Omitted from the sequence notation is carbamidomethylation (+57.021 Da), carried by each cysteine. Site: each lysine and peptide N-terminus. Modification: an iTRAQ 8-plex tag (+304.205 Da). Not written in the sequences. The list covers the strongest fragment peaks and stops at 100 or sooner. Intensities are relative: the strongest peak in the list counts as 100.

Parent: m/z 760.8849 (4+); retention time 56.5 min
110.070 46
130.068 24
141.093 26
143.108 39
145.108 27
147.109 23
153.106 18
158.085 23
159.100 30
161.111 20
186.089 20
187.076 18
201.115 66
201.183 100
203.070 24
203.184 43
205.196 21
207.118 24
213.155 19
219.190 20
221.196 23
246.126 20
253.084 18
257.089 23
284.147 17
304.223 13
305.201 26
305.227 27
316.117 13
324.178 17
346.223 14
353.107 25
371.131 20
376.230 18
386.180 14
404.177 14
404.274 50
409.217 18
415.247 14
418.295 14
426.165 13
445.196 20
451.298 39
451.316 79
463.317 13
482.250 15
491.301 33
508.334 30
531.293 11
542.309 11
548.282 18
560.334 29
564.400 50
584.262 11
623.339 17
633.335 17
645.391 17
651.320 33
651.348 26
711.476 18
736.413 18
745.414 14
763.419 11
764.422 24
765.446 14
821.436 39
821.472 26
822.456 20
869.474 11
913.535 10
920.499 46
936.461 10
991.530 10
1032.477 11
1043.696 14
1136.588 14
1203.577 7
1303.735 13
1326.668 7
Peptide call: VSCLGVTDDGM(ox)AVATGSWDSFLK
Certainty: very likely, 85%
Lower-ranked matches: none in contention
Modified residues: oxidation on M11; Theoretical neutral mass: 3039.5143 Da; Error: -1.2 ppm; Cleavages seen: 9 of 22; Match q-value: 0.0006; Measured neutral mass: 3039.510 Da
Assigned peaks: y1 at 451.316; y2 at 564.400; y3 at 711.476; y5 at 913.535; b1 at 404.274; b3 at 651.348; b4 at 764.422; b5 at 821.436; b8 at 1136.588; b3-H2O at 633.335; a2 at 463.317; a3 at 623.339

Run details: Taxon: Rattus norvegicus. The protease used was trypsin. Instrument: TripleTOF 5600.